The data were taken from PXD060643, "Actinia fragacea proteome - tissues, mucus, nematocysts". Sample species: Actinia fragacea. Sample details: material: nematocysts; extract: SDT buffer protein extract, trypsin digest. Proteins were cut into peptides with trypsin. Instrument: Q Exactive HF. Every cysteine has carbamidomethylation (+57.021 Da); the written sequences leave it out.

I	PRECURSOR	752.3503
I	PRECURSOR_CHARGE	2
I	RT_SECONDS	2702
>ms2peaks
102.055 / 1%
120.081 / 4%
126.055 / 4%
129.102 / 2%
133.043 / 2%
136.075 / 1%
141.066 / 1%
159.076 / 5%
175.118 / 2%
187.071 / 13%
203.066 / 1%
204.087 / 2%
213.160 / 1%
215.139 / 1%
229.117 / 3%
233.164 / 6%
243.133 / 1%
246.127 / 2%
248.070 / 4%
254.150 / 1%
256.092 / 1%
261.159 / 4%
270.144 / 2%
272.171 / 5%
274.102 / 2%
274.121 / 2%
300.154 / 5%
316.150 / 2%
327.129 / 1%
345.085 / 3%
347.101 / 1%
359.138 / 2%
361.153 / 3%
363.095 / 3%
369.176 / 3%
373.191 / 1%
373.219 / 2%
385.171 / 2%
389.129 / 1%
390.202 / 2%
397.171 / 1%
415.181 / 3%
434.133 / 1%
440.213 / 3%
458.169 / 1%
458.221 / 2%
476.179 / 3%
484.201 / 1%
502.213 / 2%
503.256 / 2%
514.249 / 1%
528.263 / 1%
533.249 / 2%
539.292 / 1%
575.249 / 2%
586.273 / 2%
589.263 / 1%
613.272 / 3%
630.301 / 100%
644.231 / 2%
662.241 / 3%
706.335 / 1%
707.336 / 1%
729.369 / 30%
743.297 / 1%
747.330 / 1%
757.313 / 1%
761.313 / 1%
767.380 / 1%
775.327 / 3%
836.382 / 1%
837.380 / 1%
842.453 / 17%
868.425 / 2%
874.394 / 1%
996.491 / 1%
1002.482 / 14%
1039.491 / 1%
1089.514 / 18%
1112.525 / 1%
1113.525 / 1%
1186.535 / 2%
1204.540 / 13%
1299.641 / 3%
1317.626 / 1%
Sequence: GELDSCIVPCTPR - 0.99
PTMs: only the fixed ones
Monoisotopic mass: 1502.6857 Da
Precursor mass error: +0.2 ppm
Share of listed intensity explained: 79%
Bond coverage: 11 of 12
Source protein: C-1-tetrahydrofolate synthase, cytoplasmic (LOC116289095, A0A6P8HH08)
Peaks accounted for: 102.055 [imm. E] | 133.043 [imm. C(cam)] | 159.076 [a2+] | 175.118 [y1+] | 187.071 [b2+] | 203.066 [DS internal] | 213.160 [IV internal] | 215.139 [EL-CO internal] | 229.117 [LD internal] | 243.133 [EL internal] | 246.127 [CI-CO internal] | 248.070 [SC internal] | 272.171 [y2+] | 274.121 [CI internal] | 300.154 [b3+] | 316.150 [LDS internal] | 345.085 [DSC-H2O internal] | 359.138 [PCT internal] | 361.153 [SCI internal] | 363.095 [DSC internal] | 373.191 [CIV internal] | 373.219 [y3+] | 397.171 [b4-H2O+] | 415.181 [b4+] | 476.179 [LDSC internal] | 484.201 [b5-H2O+] | 502.213 [b5+] | 533.249 [y4+] | 613.272 [y5-NH3+] | 630.301 [y5+] | 644.231 [b6-H2O+] | 662.241 [b6+] | 729.369 [y6+] | 747.330 [a7+] | 757.313 [b7-H2O+] | 775.327 [b7+] | 842.453 [y7+] | 874.394 [b8+] | 1002.482 [y8+] | 1089.514 [y9+] | 1186.535 [y10-H2O+] | 1204.540 [y10+] | 1317.626 [y11+]